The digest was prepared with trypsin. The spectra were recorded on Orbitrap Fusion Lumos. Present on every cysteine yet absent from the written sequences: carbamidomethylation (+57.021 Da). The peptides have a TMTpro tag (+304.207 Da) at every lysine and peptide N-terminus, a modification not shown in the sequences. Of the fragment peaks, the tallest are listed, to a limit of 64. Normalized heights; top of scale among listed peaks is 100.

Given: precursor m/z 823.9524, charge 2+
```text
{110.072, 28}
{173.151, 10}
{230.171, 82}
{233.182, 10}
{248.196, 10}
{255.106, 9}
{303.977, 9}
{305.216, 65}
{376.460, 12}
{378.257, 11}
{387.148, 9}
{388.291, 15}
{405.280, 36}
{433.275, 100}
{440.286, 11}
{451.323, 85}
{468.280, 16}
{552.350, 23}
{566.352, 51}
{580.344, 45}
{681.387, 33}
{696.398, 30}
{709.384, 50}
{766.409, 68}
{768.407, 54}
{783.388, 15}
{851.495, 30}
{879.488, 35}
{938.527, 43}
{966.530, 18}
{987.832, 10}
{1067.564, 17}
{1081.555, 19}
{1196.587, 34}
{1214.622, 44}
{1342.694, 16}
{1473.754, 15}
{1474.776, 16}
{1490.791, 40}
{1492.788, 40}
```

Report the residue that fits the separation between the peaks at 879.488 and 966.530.
The spacing comes out at 87.042. That corresponds to serine (S), residue mass 87.032.

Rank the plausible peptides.
QFEGLSDDK
Conf.: confident

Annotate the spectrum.
451.323 y1, 566.352 y2, 681.387 y3, 768.407 y4, 938.527 y6, 1067.564 y7, 1214.622 y8, 433.275 b1, 580.344 b2, 709.384 b3, 766.409 b4, 879.488 b5, 966.530 b6, 1081.555 b7, 1196.587 b8, 405.280 a1, 552.350 a2, 851.495 a5, 305.216 tag ion

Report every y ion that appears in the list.
y1, y2, y3, y4, y6, y7 and y8.